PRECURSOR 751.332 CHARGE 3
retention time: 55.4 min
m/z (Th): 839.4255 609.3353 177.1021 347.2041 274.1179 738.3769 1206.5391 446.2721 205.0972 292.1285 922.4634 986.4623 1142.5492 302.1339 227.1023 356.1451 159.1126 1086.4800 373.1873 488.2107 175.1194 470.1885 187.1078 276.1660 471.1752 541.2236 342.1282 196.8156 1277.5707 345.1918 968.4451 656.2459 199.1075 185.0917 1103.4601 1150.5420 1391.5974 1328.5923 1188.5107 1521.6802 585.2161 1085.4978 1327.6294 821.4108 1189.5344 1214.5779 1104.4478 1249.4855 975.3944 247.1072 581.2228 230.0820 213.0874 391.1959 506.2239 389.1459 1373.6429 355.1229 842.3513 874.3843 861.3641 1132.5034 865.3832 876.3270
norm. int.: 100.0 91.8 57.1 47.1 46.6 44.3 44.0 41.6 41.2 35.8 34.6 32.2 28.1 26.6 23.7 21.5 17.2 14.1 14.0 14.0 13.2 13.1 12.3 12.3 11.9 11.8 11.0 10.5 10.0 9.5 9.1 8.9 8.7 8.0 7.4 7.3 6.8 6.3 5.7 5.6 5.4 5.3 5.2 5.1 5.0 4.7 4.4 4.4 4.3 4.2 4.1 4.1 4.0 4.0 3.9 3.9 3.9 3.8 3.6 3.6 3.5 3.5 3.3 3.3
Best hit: GFSVDPEENAGYM[+15.9949]TEYVATR, probability 99%
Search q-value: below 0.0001
Protein match: Mitogen-activated protein kinase (mak1, A0A8S8ZXR9)
Organism: Sordaria macrospora
Observed mass: 2250.974 Da
Order taken from the database: G1-F2, P6-E8
Peaks accounted for:
| m/z | ion |
|---|---|
| 839.43 | y7 |
| 609.34 | y5 |
| 177.10 | a2 |
| 347.20 | y3 |
| 274.12 | b3-H2O |
| 738.38 | y6 |
| 1206.54 | y10 |
| 446.27 | y4 |
| 205.10 | b2 |
| 292.13 | b3 |
| 922.46 | y8-CH4SO |
| 986.46 | y8 |
| 1142.55 | y10-CH4SO |
| 302.13 | SVD internal |
| 227.10 | PE internal |
| 356.15 | PEE internal |
| 159.11 | SV-CO internal |
| 373.19 | b4-H2O |
| 488.21 | b5-H2O |
| 175.12 | y1 |
| 470.19 | PEEN internal |
| 187.11 | SV internal |
| 276.17 | y2 |
| 471.18 | DPEE internal |
| 541.22 | PEENA internal |
| 342.13 | DPE internal |
| 1277.57 | y11 |
| 968.45 | y8-H2O |
| 199.11 | PE-CO internal |
| 185.09 | DP-CO internal |
| 1103.46 | b11 |
| 1327.63 | y12-CH4SO |
| 821.41 | y7-H2O |
| 1189.53 | y10-NH3 |
| 1249.49 | b12-NH3 |
| 975.39 | b9 |
| 213.09 | DP internal |
| 391.20 | b4 |
| 506.22 | b5 |
| 861.36 | b8 |
| 1132.50 | y9-NH3 |
| 865.38 | y15-NH3 2+ |

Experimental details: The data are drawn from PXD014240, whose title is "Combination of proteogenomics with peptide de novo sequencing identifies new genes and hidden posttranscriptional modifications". The sample under study is from Sordaria macrospora. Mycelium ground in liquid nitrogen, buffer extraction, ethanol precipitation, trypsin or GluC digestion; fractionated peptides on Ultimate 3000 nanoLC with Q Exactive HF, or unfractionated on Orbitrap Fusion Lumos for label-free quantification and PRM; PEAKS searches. Cleaved with trypsin.